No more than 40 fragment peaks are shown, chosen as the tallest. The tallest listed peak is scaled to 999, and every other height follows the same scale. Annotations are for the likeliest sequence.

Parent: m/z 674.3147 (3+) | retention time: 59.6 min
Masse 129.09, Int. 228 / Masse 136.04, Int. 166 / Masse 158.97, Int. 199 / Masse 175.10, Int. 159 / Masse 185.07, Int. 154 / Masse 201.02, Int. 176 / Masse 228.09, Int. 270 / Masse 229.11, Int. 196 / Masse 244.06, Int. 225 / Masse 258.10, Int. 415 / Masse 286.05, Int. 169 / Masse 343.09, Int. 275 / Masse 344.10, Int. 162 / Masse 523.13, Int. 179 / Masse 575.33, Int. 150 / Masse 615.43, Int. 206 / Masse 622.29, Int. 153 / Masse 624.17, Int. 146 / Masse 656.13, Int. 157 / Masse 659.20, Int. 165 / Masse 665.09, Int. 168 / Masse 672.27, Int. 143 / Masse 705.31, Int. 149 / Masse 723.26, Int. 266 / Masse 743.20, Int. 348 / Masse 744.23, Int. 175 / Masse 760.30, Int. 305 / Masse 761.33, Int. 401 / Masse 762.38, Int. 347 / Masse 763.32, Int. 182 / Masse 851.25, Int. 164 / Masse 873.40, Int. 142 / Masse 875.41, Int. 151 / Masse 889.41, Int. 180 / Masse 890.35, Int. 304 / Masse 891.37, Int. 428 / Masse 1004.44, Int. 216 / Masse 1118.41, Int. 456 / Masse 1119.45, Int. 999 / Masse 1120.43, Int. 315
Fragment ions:
175.10,y1 +R
523.13,y4 +NSM[+15.9949]
622.29,y5 +V
723.26,y6 +T
851.25,y7 +Q
672.27,b5
743.20,b6 +A
705.31,y6-H2O
201.02,a2
744.23,b6 13C
Leading candidate: DLE[+57.0215]EQALANEQTVNSM[+15.9949]R
Reliability: 20%
Competing matches: DLEE[+57.0215]QALANEQTVNSM[+15.9949]R (20%); [+57.0215]-DLEEQALANEQTVNSM[+15.9949]R (15%); D[+57.0215]LEEQALANEQTVNSM[+15.9949]R (10%)
These differ only in where the modification sits.

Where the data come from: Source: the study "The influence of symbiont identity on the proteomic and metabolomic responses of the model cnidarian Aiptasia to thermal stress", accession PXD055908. This one is from Exaiptasia diaphana. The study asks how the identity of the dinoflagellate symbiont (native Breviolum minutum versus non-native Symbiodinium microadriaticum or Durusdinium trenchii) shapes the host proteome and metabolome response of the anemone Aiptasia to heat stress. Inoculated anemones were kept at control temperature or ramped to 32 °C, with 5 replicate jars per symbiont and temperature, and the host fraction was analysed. The digestion used trypsin. Precursors were fragmented using HCD; instrument: Orbitrap Fusion Lumos. MS2 resolution: low (0.5 m/z tolerance).